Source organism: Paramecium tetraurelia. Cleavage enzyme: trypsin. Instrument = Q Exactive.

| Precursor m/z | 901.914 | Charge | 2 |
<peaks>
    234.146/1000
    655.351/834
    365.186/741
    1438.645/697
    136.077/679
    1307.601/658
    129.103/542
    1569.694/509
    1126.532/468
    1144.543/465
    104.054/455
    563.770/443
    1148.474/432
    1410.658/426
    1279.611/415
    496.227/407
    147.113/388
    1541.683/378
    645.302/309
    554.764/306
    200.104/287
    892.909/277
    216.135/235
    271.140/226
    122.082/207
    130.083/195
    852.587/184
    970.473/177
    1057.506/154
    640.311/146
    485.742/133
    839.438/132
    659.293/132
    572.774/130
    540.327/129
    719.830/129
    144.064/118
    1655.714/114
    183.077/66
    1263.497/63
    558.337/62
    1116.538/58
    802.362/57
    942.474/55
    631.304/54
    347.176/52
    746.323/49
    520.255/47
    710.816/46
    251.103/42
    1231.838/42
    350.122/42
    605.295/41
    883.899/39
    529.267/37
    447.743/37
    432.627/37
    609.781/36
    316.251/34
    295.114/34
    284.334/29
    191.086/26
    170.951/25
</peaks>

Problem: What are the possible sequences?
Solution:
1. AQALRDPSMSSYMMSK 99%

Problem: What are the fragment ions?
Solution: {"M immonium": 104.054, "y1-H2O+": 129.103, "Y immonium": 136.077, "y1+": 147.113, "b2-NH3+": 183.077, "b2+": 200.104, "y2-H2O+": 216.135, "y2+": 234.146, "int(SY)": 251.103, "b3+": 271.140, "y3-H2O+": 347.176, "int(MMS)": 350.122, "y3+": 365.186, "b9++": 485.742, "y4+": 496.227, "b10-H2O++": 520.255, "b10++": 529.267, "b5+": 540.327, "b11-H2O++": 563.770, "b11++": 572.774, "b12-H2O++": 645.302, "b6+": 655.351, "y5+": 659.293, "b13-H2O++": 710.816, "b13++": 719.830, "y6+": 746.323, "y14++": 802.362, "b8+": 839.438, "precursor-H2O++": 892.909, "b9+": 970.473, "b10+": 1057.506, "b11-H2O+": 1126.532, "b11+": 1144.543, "y10+": 1148.474, "y11+": 1263.497, "a12+": 1279.611, "b12+": 1307.601, "a13+": 1410.658, "b13+": 1438.645, "a14+": 1541.683, "b14+": 1569.694}